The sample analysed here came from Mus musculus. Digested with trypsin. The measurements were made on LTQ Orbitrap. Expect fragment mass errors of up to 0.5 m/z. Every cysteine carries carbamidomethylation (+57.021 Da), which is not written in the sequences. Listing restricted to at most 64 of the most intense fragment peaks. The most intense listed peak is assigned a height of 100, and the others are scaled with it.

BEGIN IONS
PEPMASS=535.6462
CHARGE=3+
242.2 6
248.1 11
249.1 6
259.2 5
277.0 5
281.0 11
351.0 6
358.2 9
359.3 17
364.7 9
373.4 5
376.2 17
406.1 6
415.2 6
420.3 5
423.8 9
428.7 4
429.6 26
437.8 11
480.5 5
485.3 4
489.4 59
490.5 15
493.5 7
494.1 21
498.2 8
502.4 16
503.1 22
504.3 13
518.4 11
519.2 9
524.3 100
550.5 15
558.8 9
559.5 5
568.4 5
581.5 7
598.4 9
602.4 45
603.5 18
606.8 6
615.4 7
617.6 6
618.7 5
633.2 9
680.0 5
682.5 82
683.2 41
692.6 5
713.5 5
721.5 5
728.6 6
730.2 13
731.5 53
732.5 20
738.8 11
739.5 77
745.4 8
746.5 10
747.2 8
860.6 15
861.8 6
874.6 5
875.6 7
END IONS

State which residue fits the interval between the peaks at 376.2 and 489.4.
The residue mass of leucine or isoleucine (L/I) is 113.1, which matches the gap of 113.2.

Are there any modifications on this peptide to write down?
No, none to report.

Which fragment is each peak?
y2 +TK 248.1
y3 +Q 376.2
y4 +L 489.4
y5 +L 602.4
y6 +E 731.5
y7 +E 860.6
y11^2 682.5
y12^2 +I 738.8
b2 +KI 242.2
b5 +KVE 598.4
b6 +F 745.4
b6^2 373.4
b7 +E 874.6
b7^2 437.8
b8^2 +E 502.4
b9^2 +L 558.8
b10^2 +L 615.4
y3-H2O 358.2
b5-NH3 581.5
b12^2 or y12-H2O^2 730.2
y4 M+1 490.5
y5 M+1 603.5
y6 M+1 732.5
y7 M+1 861.8

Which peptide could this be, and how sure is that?
KIKVEFEELLQTK [very strong]

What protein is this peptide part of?
PDZ domain-containing protein 8 (Pdzd8, B9EJ80), residues 121 to 133.